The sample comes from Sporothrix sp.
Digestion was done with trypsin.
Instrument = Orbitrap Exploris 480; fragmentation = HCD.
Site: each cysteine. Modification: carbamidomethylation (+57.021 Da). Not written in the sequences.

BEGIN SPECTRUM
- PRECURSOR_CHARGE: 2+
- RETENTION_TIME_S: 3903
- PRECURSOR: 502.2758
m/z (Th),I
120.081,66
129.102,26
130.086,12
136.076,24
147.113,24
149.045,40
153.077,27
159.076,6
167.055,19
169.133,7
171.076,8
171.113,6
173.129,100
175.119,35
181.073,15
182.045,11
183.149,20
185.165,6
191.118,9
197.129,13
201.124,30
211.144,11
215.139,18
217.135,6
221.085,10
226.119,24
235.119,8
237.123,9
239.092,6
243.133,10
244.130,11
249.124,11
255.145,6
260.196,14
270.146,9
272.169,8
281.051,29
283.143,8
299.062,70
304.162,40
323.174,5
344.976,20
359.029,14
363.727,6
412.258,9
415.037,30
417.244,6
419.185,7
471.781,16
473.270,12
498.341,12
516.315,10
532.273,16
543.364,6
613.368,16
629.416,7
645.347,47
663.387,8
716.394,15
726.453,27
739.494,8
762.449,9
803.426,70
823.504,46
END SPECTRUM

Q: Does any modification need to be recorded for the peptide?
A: No.

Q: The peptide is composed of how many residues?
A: 9 amino acid residues.

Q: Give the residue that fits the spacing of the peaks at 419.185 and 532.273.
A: Observed 113.088, residue mass 113.084, matched to leucine or isoleucine (L/I).

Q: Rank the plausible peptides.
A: SLSALLDER, probability 0.99

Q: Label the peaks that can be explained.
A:
173.129: a2
803.426: y7
304.162: y2
175.119: y1
201.124: b2
532.273: y4
716.394: y6
270.146: b3-H2O
419.185: y3

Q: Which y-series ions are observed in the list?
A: y1, y2, y3, y4, y6 and y7.

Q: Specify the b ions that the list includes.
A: b2.

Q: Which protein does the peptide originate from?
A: Peptide hydrolase (SEUCBS140593_000707, A0ABP0AS66, Sporothrix eucalyptigena), residues 648 to 656.

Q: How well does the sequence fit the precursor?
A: Against the calculated m/z of 502.2746, the error is +2.5 ppm.